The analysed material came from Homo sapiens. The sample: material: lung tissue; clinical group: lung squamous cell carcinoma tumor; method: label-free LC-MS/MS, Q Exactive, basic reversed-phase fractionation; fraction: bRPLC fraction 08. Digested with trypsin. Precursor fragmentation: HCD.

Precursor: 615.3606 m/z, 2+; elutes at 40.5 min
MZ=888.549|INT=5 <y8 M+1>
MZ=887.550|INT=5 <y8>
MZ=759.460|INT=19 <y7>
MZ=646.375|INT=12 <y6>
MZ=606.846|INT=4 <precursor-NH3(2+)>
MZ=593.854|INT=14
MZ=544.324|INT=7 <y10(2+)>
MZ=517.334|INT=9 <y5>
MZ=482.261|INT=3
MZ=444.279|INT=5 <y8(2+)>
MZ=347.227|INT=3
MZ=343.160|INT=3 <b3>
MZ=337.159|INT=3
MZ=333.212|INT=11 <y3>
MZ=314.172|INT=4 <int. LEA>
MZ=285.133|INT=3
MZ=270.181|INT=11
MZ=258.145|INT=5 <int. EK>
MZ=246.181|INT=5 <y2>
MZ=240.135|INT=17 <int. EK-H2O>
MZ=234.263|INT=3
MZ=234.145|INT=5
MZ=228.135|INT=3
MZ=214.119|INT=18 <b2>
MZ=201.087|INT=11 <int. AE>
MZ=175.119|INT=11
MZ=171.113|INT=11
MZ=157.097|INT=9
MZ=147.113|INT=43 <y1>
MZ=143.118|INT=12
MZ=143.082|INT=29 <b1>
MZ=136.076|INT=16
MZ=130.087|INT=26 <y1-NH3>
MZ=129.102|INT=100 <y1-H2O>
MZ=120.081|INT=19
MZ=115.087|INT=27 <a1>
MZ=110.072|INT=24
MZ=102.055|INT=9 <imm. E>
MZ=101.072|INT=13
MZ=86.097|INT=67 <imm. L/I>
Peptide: (carb)-VAEKLEALSVK
How sure: very high
Modifications: carbamylation on the N-terminus; Formula: C54H96N14O18; Calculated monoisotopic mass: 1228.7027 Da; Intensity explained: 73%; Protein: Ran-specific GTPase-activating protein (RANBP1, P43487); Observed mass: 1228.707 Da